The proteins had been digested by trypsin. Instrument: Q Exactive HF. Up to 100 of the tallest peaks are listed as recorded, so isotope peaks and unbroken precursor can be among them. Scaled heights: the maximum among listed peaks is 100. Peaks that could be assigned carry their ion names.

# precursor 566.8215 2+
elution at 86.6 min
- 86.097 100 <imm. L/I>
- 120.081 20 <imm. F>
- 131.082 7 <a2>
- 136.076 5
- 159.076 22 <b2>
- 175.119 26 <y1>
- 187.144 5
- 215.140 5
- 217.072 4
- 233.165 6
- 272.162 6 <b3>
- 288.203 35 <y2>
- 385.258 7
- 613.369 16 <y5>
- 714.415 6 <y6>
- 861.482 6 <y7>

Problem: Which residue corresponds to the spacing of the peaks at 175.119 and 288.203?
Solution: Difference 113.084, in line with leucine or isoleucine (L/I) (residue mass 113.084).

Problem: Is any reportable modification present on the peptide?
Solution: No, none to report.

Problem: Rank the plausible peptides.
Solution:
#1 SALFTPLDLR | 99%

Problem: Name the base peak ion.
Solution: The ion imm. L/I accounts for m/z 86.097: the immonium ion of leucine or isoleucine.

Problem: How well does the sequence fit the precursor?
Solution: The m/z should be 566.8217 in theory, so the error is -0.3 ppm.

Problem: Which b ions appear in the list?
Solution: b2 and b3.